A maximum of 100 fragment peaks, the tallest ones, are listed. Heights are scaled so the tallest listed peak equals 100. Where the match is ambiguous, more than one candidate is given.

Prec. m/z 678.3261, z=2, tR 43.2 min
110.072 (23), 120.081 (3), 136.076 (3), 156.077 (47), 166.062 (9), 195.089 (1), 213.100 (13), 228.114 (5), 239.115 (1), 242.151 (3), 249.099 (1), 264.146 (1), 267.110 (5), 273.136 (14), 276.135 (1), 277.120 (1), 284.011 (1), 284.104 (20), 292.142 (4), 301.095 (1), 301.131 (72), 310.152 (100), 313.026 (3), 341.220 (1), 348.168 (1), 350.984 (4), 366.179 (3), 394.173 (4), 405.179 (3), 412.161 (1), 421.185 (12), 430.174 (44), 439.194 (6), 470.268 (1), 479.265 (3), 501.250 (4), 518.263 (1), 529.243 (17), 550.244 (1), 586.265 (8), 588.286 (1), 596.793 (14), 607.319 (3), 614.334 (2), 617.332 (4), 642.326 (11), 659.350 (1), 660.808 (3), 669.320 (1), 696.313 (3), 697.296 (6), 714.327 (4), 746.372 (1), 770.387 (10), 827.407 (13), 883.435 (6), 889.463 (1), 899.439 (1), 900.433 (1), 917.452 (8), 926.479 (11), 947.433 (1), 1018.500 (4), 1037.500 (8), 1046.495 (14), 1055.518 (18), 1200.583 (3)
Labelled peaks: {"y(1) +H": 156.077, "y(2) +G": 213.100, "y(3) +P": 310.152, "y(4) +E": 439.194, "y(5) +F": 586.265, "y(6) +Q": 714.327, "y(7) +L": 827.407, "y(8) +V": 926.479, "y(9) +E": 1055.518, "y(10)^2 +H": 596.793, "b(2) +YH": 301.131, "b(3) +E": 430.174, "b(4) +V": 529.243, "b(5) +L": 642.326, "b(6) +Q": 770.387, "b(7) +F": 917.452, "b(8) +E": 1046.495, "b(10) +PG": 1200.583, "y(2)-18": 195.089, "y(3)-18": 292.142, "y(4)-18": 421.185, "y(6)-18": 696.313, "y(6)-17": 697.296, "y(9)-18": 1037.500, "y(10)-17^2": 588.286, "b(3)-18": 412.161, "b(7)-18": 899.439, "b(7)-17": 900.433, "a(2)": 273.136, "a(4)": 501.250, "a(5)": 614.334, "a(7)": 889.463, "a(8)": 1018.500, "precursor-18^2": 669.320, "int HE-28": 239.115, "int LQ": 242.151, "int HE-18": 249.099, "int HE": 267.110, "int QF": 276.135, "int FE": 277.120, "int VLQ": 341.220, "int HEV-18": 348.168, "int HEV": 366.179, "int QFE": 405.179, "int HEVL": 479.265, "int LQFE": 518.263, "imm(H)": 110.072, "imm(F)": 120.081, "imm(Y)": 136.076}
Ranking: {"YHEVLQFEPGH": "99%"}
Mods: none
Molecular formula: C63H86N16O18
Calculated monoisotopic mass: 1354.6306 Da
Mass error: +5.2 ppm
Backbone bonds with an ion: 10 of 10
Protein: Platelet-derived growth factor D (PDGFD, Q9GZP0)
Location: 327-337
Protein's organism: Homo sapiens
Stretches of unproven order: none

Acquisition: Biological source: Homo sapiens. For these spectra the fragmentation method was HCD.